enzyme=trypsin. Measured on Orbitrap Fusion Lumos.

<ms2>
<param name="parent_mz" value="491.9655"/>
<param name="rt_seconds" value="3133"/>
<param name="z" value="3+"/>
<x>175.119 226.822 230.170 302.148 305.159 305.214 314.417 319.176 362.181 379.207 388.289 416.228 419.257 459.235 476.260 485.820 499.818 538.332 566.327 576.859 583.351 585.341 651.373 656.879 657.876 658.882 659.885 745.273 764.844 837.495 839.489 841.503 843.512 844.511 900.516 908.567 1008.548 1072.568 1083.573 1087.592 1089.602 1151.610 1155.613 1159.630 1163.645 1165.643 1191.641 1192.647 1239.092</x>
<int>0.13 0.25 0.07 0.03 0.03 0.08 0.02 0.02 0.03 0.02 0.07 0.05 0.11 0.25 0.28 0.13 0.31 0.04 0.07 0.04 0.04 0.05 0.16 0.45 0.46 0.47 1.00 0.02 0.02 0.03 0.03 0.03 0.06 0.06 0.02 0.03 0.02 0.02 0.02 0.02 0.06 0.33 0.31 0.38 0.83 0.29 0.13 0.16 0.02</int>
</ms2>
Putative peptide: [TMTpro]-NFK[TMTpro]PGFR
Probability: 99%
Monoisotopic mass: 1472.8749 Da; Bonds covered: 6 of 6; Observed mass: 1472.875 Da
Explained peaks: 175.12 -> y1 | 379.21 -> y3 | 476.26 -> y4 | 908.57 -> y5 | 419.26 -> b1 | 566.33 -> b2 | 499.82 -> b3^2+ | 576.86 -> b5^2+ | 305.16 -> y2-NH3 | 362.18 -> y3-NH3 | 459.24 -> y4-NH3 | 538.33 -> a2 | 305.21 -> whole tag